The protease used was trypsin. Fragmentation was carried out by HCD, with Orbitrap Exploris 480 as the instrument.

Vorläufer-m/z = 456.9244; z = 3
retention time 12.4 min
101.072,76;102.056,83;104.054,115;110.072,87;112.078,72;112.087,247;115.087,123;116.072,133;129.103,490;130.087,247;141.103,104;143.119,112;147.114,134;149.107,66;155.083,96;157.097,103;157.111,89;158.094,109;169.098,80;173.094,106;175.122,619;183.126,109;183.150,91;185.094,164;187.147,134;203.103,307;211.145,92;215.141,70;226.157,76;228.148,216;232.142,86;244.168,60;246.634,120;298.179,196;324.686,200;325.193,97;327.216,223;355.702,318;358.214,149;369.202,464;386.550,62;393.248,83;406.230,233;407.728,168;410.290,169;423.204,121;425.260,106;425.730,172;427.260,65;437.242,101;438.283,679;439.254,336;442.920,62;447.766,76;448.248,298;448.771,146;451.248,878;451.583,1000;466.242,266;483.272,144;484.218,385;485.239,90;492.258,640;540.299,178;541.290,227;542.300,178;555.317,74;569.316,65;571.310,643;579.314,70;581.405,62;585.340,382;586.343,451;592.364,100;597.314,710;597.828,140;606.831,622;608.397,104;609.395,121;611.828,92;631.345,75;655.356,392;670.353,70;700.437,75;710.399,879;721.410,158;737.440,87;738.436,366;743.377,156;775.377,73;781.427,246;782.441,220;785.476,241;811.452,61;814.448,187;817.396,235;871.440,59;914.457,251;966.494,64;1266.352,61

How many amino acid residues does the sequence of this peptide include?
It contains 12 residues.

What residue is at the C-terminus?
R = arginine.

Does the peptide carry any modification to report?
Modifications to report: none.

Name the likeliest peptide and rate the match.
RAPLPGERPYGR, probability 0.99

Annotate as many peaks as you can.
m/z 175.122: y(1)
m/z 232.142: y(2)
m/z 492.258: y(4)
m/z 246.634: y(4) 2+
m/z 324.686: y(5) 2+
m/z 466.242: y(8) 2+
m/z 571.310: y(10) 2+
m/z 606.831: y(11) 2+
m/z 228.148: b(2)
m/z 325.193: b(3)
m/z 438.283: b(4)
m/z 592.364: b(6)
m/z 721.410: b(7)
m/z 439.254: b(8) 2+
m/z 569.316: b(10) 2+
m/z 597.828: b(11) 2+
m/z 158.094: y(1)-NH3
m/z 631.345: y(5)-NH3
m/z 817.396: y(7)-NH3
m/z 914.457: y(8)-NH3
m/z 410.290: a(4)
m/z 451.248: precursor-NH3 3+
m/z 102.056: immonium E
m/z 112.087: immonium R-NH3
m/z 451.583: precursor-NH3 3+ M+1

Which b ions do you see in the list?
b2, b3, b4, b6, b7, b8, b10 and b11.

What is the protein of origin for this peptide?
Protoporphyrinogen oxidase (C3Y92_18930, A0A4P6I568, Solidesulfovibrio carbinolicus), residues 527 to 538.

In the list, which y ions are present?
y1, y2, y4, y5, y8, y10 and y11.